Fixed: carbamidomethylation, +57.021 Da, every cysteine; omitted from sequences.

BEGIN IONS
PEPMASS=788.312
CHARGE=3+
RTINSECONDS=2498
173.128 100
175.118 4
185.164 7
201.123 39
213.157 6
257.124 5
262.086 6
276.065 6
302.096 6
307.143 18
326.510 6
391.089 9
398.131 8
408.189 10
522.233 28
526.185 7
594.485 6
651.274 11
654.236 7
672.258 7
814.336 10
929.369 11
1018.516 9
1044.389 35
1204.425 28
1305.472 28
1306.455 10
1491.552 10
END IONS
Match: TVEGDGGQQWTCDDYENTCK
Estimated confidence: confident, 99%
Calculated mass: 2361.9114 Da | Explained intensity: 82% | Precursor neutral mass: 2361.914 Da | Stretches of unproven order: T1-V2, E3-Q9, C19-K20
Explained peaks: a2 173.128, b2 201.123, internal-QQ 257.124, internal-TC 262.086, internal-CD 276.065, internal-EGD 302.096, y2 307.143, internal-CDD 391.089, y3 408.189, y4 522.233, y5 651.274, y6 814.336, y7 929.369, y8 1044.389, y9 1204.425, y10 1305.472, y11 1491.552

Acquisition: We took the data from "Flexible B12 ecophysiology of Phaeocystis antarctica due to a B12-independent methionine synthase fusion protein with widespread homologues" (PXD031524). Derived from Phaeocystis antarctica. Proteins were cut into peptides with trypsin. Mass spectrometer used: Q Exactive.